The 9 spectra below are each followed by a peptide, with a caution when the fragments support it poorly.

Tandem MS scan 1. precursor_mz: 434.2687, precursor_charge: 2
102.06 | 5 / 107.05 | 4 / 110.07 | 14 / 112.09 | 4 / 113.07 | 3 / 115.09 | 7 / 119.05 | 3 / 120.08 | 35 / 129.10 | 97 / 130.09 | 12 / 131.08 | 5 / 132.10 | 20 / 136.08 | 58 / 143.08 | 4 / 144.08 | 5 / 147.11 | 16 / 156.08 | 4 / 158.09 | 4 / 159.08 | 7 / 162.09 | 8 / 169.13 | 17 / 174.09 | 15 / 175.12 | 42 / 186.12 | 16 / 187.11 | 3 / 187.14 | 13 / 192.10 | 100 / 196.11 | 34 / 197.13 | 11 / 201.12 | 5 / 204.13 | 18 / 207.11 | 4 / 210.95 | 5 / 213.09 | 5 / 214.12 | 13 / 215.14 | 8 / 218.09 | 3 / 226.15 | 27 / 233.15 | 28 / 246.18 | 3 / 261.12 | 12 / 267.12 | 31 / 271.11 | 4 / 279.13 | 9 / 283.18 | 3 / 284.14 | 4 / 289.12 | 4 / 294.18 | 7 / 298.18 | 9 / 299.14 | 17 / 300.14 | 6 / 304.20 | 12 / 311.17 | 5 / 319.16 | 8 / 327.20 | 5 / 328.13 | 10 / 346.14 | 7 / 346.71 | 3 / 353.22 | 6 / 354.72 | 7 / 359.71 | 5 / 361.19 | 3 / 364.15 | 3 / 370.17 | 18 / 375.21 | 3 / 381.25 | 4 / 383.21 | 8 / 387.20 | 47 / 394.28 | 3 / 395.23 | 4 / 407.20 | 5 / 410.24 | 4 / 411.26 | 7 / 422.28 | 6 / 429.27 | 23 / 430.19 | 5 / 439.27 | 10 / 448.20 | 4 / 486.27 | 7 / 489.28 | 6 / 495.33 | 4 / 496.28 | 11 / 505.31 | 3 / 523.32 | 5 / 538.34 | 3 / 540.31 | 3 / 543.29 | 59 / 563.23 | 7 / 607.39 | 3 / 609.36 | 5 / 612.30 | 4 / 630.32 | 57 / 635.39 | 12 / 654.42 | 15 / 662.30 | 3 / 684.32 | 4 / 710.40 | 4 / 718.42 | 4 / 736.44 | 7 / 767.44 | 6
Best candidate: GK[+27.9949]PKPVTL, 0.60; else [+27.9949]-GKPKPVTL, 0.15; else GKPK[+27.9949]PVTL, 0.05
Too few site-determining ions to place the modification firmly.
Matched peaks, taking the likeliest candidate: 196.11 b2-H2O, 233.15 y2, 429.27 y4, 132.10 y1, 186.12 a2, 654.42 y6, 214.12 b2, 635.39 b6, 439.27 b4, 215.14 y2-H2O, 736.44 b7, 411.26 y4-H2O, 359.71 b7-H2O²⁺, 311.17 b3, 718.42 b7-H2O, 283.18 a3, 607.39 a6

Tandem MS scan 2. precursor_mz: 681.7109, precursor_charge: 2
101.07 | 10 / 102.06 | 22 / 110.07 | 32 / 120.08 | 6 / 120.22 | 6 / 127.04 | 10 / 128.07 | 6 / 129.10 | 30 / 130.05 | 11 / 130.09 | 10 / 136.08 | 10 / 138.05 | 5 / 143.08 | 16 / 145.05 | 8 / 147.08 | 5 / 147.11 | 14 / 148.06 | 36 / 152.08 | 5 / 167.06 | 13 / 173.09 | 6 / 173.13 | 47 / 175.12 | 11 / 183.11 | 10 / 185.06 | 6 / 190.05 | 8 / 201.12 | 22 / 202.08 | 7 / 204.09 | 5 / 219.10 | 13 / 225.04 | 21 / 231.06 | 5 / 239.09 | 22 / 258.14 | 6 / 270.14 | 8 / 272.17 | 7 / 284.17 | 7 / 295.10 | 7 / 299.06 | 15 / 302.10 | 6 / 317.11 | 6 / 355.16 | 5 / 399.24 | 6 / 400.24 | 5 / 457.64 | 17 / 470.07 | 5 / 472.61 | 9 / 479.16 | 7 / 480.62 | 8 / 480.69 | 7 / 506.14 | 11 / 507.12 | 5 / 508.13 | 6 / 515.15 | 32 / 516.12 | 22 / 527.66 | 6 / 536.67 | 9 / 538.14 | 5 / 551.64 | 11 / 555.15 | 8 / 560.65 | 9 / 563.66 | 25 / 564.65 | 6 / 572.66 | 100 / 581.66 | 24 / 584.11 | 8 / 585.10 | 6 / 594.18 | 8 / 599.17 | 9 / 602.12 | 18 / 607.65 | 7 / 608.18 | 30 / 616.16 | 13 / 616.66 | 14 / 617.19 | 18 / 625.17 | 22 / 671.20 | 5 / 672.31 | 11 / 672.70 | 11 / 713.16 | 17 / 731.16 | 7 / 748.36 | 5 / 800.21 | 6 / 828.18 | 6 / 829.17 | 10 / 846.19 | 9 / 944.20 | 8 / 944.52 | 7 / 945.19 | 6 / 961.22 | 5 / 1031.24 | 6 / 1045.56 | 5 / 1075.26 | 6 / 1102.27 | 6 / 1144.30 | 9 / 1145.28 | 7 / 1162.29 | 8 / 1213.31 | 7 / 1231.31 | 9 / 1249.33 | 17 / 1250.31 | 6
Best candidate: ISSNDDEDDDAE + a calcium ion in place of two protons (+37.947 Da) (site open), 0.90
Source protein: Large ribosomal subunit protein eL22 (RpL22, P50887)
Matched peaks: 173.13 a2, 148.06 y1, 102.06 Imm-E, 201.12 b2, 602.12 y5, 1249.33 y11, 713.16 y6-H2O, 219.10 y2, 130.05 y1-H2O, 672.70 precursor-H2O²⁺, 183.11 b2-H2O, 846.19 y7, 1144.30 b10, 1231.31 y11-H2O, 584.11 y5-H2O, 1162.29 y10, 270.14 b3-H2O, 1145.28 y10-NH3, 731.16 y6, 317.11 int. SND, 302.10 int. DDA, 828.18 y7-H2O, 1075.26 y9, 961.22 y8

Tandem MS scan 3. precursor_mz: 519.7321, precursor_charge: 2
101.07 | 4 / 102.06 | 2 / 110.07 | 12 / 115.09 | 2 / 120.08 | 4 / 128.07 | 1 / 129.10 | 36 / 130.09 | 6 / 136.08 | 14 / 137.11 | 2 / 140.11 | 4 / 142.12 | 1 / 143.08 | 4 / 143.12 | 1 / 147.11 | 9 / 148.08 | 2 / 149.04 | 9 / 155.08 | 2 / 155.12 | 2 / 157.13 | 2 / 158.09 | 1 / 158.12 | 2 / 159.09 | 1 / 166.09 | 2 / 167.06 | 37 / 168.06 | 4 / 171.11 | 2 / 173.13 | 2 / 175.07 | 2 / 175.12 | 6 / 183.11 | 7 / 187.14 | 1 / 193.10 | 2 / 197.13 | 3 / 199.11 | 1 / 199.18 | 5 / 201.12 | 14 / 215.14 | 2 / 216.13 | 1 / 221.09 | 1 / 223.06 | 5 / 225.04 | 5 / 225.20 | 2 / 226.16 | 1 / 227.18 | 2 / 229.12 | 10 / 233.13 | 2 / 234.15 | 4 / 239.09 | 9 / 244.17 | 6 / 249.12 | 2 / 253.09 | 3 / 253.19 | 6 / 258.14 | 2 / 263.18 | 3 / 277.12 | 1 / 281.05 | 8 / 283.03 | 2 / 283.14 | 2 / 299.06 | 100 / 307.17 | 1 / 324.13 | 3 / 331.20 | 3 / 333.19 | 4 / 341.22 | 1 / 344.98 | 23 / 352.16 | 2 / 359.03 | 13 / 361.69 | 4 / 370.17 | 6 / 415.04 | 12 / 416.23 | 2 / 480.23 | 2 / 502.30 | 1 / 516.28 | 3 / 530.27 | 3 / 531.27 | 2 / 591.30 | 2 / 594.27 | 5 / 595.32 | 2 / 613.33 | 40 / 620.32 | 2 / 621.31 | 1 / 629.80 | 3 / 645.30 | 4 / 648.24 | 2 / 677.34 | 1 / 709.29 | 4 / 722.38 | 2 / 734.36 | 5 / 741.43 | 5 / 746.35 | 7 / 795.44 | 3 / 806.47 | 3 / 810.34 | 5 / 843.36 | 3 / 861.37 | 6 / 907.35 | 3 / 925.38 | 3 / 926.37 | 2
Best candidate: IDTN[+0.9840]NM[+15.9949]WK, 0.85
Formula: C44H67N11O16S; Cleavages seen: 7 of 7; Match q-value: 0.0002; Source protein: Nuclear RNA export factor 2 (nxf2, Q9VV73)
Matched peaks: 129.10 y1-H2O, 201.12 a2, 229.12 b2, 147.11 y1, 746.35 y6-CH4SO, 130.09 y1-NH3, 861.37 y7-CH4SO, 594.27 y4, 810.34 y6, 709.29 y5, 645.30 y5-CH4SO, 333.19 y2, 925.38 y7, 530.27 y4-CH4SO, 907.35 y7-H2O, 480.23 y3, 416.23 y3-CH4SO, 159.09 Imm-W

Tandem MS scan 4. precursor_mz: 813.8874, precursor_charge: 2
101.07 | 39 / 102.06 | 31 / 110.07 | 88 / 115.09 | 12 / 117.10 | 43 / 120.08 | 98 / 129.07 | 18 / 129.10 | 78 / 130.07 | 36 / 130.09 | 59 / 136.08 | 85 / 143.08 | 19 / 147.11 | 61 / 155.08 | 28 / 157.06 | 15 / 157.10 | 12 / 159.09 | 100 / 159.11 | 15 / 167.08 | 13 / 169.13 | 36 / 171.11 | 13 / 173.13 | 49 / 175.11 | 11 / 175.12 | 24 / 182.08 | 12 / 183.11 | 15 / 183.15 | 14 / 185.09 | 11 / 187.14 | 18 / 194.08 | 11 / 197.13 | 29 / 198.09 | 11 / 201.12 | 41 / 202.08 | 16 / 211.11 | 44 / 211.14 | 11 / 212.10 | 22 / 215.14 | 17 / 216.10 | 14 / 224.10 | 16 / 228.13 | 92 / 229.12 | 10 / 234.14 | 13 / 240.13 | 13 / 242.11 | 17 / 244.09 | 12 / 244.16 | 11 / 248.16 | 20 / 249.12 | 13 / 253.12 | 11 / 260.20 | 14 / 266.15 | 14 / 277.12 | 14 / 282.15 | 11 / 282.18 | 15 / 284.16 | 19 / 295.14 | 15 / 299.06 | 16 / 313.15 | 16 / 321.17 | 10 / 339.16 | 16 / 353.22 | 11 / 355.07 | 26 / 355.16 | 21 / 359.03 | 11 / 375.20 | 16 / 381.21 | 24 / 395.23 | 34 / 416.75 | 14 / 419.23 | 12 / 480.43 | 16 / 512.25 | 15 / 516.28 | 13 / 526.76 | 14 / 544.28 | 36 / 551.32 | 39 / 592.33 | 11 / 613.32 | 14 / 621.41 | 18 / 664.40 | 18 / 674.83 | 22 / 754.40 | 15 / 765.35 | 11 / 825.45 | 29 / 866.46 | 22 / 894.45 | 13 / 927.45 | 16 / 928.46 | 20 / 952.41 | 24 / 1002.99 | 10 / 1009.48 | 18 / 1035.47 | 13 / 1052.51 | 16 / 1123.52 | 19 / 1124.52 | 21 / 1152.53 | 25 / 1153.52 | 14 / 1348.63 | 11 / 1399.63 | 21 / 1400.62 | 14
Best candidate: VQFENN[+0.9840]DDIGVFTK, 0.95
Formula: C72H107N17O26; Cleavages seen: 10 of 13; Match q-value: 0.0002; Source protein: Eukaryotic translation initiation factor 6 (eIF6, P56538)
Matched peaks: 120.08 Imm-F, 228.13 b2, 129.10 y1-H2O, 147.11 y1, 130.09 y1-NH3, 211.11 b2-NH3, 101.07 Imm-Q, 551.32 y5, 395.23 y3, 102.06 Imm-E, 381.21 y7-H2O²⁺, 1399.63 y12, 1124.52 y10 isotope, 248.16 y2, 1123.52 y10, 1009.48 y9, 664.40 y6, 375.20 b3, 894.45 y8

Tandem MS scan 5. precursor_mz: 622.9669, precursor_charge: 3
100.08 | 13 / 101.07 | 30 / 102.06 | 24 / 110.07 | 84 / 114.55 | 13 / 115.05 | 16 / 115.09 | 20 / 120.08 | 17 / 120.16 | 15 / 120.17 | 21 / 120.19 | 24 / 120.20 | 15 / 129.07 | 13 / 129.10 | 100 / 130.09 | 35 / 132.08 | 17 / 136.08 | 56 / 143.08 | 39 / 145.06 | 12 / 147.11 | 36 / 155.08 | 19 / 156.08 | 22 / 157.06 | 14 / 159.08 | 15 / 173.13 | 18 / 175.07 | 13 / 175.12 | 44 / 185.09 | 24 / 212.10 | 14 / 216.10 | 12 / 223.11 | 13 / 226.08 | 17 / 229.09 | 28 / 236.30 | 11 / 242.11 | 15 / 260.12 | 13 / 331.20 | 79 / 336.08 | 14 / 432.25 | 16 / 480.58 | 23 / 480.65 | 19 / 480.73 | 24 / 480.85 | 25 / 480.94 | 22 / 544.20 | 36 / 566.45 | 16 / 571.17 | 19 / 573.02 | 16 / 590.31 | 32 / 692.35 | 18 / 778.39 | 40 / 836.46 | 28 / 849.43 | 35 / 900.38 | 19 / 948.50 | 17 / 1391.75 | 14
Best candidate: NNSQQSTGTVASTGTTPSK isolated at M+1, 0.90
Formula: C73H124N24O33; Cleavages seen: 8 of 18; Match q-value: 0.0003; Source protein: LD31448p (Dmel\CG8149, Q9VHC8)
Matched peaks: 129.10 y1-H2O, 331.20 y3, 778.39 y8, 147.11 y1, 849.43 y9, 130.09 y1-NH3, 590.31 y6, 101.07 Imm-Q, 229.09 b2, 900.38 b9-H2O, 948.50 y10, 432.25 y4, 242.11 int. TGT-H2O, 260.12 int. TGT

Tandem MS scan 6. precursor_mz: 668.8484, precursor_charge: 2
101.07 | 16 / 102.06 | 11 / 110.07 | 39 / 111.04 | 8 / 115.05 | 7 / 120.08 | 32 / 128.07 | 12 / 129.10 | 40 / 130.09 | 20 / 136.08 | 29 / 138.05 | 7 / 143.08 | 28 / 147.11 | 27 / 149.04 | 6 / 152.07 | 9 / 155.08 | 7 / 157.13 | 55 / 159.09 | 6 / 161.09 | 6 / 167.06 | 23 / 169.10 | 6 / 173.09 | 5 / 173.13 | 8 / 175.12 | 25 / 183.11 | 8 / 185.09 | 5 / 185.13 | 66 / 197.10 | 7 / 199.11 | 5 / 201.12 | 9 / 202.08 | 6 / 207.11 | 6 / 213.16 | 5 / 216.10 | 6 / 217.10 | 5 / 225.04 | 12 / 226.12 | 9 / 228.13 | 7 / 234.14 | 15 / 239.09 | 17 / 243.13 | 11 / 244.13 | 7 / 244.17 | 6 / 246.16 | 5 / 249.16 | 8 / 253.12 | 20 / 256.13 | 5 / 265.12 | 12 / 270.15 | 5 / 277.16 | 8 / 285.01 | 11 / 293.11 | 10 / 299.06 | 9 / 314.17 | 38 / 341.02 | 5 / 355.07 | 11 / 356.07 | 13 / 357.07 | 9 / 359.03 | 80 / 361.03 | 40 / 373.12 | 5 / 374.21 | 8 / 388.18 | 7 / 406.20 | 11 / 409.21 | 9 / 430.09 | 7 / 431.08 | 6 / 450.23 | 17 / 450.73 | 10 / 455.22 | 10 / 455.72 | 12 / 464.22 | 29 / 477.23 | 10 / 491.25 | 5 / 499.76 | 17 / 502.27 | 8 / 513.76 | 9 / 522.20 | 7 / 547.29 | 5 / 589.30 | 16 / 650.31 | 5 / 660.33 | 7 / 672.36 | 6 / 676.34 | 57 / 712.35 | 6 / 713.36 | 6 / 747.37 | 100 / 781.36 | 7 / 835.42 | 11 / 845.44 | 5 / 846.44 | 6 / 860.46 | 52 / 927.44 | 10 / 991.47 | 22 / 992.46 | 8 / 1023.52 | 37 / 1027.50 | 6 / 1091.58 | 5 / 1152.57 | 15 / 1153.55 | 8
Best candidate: ALEYLASSQGAAR, 0.99
Formula: C57H93N17O20; Cleavages seen: 10 of 12; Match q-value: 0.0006; Source protein: IP09724p (Dmel\CG15877, Q9W019)
Matched peaks: 747.37 y8, 185.13 b2, 676.34 y7, 157.13 a2, 860.46 y9, 314.17 b3, 1023.52 y10, 136.08 Imm-Y, 175.12 y1, 101.07 Imm-Q, 589.30 y6, 1152.57 y11, 102.06 Imm-E, 835.42 b8, 406.20 int. LEY, 477.23 b4, 374.21 y4, 502.27 y5, 388.18 int. LEY-H2O, 660.33 precursor-NH3²⁺, 246.16 y2

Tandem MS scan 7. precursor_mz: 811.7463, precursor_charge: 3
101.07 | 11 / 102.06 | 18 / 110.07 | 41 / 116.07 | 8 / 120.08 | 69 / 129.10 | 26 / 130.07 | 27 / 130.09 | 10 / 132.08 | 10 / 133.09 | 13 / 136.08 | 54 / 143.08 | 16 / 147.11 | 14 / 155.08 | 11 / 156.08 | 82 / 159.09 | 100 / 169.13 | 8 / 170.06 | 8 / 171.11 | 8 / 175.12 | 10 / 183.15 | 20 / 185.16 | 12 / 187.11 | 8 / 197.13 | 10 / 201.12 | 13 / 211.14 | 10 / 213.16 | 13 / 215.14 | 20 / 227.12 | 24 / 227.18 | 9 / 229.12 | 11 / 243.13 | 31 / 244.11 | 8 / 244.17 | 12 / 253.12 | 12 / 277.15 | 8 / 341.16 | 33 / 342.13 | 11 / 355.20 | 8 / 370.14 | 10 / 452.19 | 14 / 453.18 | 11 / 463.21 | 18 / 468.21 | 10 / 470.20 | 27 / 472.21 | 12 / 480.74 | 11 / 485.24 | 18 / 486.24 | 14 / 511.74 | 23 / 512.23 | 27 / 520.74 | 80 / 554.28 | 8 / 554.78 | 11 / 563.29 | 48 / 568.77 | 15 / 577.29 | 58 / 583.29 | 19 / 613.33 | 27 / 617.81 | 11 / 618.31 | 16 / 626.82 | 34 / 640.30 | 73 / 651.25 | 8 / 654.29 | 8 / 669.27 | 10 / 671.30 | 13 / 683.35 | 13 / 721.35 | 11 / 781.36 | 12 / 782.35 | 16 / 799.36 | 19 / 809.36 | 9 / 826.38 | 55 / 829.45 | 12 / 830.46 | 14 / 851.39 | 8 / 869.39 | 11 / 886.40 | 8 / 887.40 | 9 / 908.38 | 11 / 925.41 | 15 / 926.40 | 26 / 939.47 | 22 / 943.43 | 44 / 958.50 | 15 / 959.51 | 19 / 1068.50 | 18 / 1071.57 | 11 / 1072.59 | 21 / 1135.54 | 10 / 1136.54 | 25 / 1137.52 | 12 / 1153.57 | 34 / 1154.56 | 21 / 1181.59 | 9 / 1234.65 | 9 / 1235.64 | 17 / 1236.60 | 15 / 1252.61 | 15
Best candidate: QGDHFTLSGPLVLEIWGIENAH, 0.99
Formula: C111H165N29O33; Cleavages seen: 15 of 21; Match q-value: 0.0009
Matched peaks: 159.09 Imm-W, 156.08 y1, 520.74 b10²⁺, 640.30 y6, 120.08 Imm-F, 577.29 b11²⁺, 826.38 y7, 943.43 b9, 110.07 Imm-H, 626.82 b12²⁺, 1153.57 b11, 341.16 y3, 243.13 int. LE, 470.20 y4, 512.23 b10-NH3²⁺, 926.40 b9-NH3, 1136.54 b11-NH3, 227.12 y2, 511.74 b10-H2O²⁺, 939.47 y8, 215.14 int. TL, 183.15 int. PL-CO, 799.36 b7, 583.29 y5, 1068.50 y9, 463.21 b9-H2O²⁺, 102.06 Imm-E, 782.35 b7-NH3, 618.31 b12-NH3²⁺, 568.77 b11-NH3²⁺, 1252.61 b12, 925.41 b9-H2O, 452.19 y4-H2O, 486.24 int. EIWG, 213.16 int. LV, 683.35 b13²⁺, 201.12 int. LS, 185.16 int. LV-CO, 781.36 b7-H2O, 472.21 b9²⁺, 101.07 a1, 617.81 b12-H2O²⁺, 155.08 int. GP, 453.18 y4-NH3, 869.39 b8-NH3, 211.14 int. PL, 669.27 b6-NH3, 1135.54 b11-H2O, 197.13 int. TL-H2O, 1181.59 y10, 809.36 y7-NH3, 887.40 b8 isotope, 171.11 int. GI, 244.11 int. WG, 886.40 b8, 355.20 int. LSGP

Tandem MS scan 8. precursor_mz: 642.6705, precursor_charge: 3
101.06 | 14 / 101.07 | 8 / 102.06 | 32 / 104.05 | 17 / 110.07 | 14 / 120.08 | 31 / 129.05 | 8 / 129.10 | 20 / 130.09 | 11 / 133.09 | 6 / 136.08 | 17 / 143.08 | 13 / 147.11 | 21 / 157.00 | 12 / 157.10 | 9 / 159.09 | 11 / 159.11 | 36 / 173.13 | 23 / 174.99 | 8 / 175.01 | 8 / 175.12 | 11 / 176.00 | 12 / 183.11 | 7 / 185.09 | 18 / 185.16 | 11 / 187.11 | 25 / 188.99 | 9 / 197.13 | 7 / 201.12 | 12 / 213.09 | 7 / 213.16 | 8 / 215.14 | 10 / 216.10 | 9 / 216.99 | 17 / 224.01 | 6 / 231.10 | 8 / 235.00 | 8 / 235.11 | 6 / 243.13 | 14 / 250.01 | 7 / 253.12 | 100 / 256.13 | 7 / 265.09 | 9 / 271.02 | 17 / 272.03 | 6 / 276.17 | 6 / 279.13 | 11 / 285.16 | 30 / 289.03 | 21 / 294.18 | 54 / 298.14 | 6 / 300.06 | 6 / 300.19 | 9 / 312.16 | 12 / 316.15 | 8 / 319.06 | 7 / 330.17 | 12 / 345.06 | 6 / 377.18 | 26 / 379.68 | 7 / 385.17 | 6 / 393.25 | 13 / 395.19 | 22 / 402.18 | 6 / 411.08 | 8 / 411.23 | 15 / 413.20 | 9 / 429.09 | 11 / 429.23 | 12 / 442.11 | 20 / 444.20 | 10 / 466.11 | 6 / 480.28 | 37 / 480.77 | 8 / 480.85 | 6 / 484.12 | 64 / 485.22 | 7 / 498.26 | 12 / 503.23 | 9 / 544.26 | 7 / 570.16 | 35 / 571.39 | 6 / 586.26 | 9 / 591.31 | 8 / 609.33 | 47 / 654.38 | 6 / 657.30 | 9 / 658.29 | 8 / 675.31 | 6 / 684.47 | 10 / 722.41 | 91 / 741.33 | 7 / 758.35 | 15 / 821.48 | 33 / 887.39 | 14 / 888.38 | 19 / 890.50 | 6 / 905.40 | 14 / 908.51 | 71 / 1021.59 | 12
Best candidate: VGMNTTATEISVIESVFK, 0.99
Formula: C84H140N20O29S; Cleavages seen: 13 of 17; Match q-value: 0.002; Source protein: Eukaryotic translation initiation factor 6 (eIF6, P56538)
Matched peaks: 722.41 y6, 908.51 y8, 294.18 y2, 609.33 y5, 480.28 y4, 821.48 y7, 102.06 Imm-E, 120.08 Imm-F, 147.11 y1, 129.10 a2, 888.38 b9-NH3, 104.05 Imm-M, 758.35 b8-H2O, 887.39 b9-H2O, 905.40 b9, 393.25 y3, 312.16 int. EIS-H2O, 330.17 int. EIS, 1021.59 y9, 429.23 int. EISV, 130.09 y1-NH3, 586.26 b6-H2O, 157.10 b2, 503.23 b5, 300.19 int. ISV, 657.30 b7-H2O, 316.15 int. ESV, 591.31 y5-H2O, 658.29 b7-NH3, 485.22 b5-H2O, 197.13 y3²⁺, 402.18 b4, 890.50 y8-H2O, 276.17 y2-H2O, 298.14 int. ESV-H2O, 675.31 b7

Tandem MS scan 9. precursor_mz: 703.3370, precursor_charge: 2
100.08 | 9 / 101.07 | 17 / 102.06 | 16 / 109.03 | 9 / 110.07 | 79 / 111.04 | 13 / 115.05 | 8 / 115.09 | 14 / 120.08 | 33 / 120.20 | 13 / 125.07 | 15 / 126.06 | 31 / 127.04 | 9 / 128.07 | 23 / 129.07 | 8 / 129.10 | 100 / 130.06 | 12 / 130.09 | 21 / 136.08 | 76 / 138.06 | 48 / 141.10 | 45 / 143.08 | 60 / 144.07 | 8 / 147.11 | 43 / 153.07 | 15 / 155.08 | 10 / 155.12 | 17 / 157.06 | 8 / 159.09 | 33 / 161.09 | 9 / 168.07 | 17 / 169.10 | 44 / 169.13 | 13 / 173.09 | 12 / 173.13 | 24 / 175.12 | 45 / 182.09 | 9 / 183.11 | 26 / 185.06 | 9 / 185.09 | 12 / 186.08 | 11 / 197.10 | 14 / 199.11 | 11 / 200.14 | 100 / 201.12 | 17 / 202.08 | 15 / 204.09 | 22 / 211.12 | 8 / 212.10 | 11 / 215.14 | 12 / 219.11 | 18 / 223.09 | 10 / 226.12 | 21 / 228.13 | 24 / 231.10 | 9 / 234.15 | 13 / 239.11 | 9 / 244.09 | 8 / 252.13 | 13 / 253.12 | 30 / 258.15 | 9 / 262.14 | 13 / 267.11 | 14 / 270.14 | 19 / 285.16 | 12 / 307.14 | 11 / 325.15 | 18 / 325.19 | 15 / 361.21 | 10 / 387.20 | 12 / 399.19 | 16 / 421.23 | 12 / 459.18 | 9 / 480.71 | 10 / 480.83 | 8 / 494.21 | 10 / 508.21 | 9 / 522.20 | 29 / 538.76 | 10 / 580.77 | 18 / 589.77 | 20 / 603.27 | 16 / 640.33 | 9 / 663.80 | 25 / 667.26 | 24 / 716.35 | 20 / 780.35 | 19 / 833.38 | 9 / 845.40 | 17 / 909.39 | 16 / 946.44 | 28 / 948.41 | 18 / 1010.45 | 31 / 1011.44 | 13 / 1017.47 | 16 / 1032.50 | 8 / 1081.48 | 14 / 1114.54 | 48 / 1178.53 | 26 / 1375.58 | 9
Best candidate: NLPATEITDEM[+15.9949]R, 0.99
Formula: C57H96N16O23S; Cleavages seen: 7 of 11; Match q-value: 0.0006; Source protein: RE53401p (Dmel\CG1142, Q8STI6)
Matched peaks: 200.14 a2, 1114.54 y10-CH4SO, 175.12 y1, 1010.45 y8, 946.44 y8-CH4SO, 1178.53 y10, 228.13 b2, 667.26 y5, 589.77 y10²⁺, 716.35 y6-CH4SO, 780.35 y6, 580.77 y10-H2O²⁺, 845.40 y7-CH4SO, 102.06 Imm-E, 909.39 y7, 603.27 y5-CH4SO, 325.19 b3, 1081.48 y9, 258.15 y2-CH4SO

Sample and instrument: Organism of origin: Drosophila melanogaster. Digestion enzyme: trypsin. Instrument used: Q Exactive. Fragmentation used: HCD.